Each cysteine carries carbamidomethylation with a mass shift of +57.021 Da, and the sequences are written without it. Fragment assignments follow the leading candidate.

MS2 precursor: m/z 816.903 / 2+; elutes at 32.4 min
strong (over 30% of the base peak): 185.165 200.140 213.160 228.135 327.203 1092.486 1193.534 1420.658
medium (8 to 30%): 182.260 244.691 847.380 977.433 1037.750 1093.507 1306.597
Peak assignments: 977.433: y8; 1092.486: y9; 1193.534: y10; 1306.597: y11; 1420.658: y12; 213.160: b2; 327.203: b3; 185.165: a2; 200.140: int(LN-CO); 228.135: int(LN)
Candidate: VLNITDMNSTSFYK
P(correct): 90%
Mods: none
Precursor neutral mass: 1631.791 Da

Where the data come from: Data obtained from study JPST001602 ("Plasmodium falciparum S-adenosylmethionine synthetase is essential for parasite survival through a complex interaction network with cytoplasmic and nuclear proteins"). Recorded for this sample: organism: Plasmodium falciparum; strain: NF54; extract: streptavidin pull-down of biotinylated proteins; method: nanoLC-MS/MS Orbitrap Exploris 480 DDA positive mode. The proteins were cleaved with trypsin. Fragmented by HCD.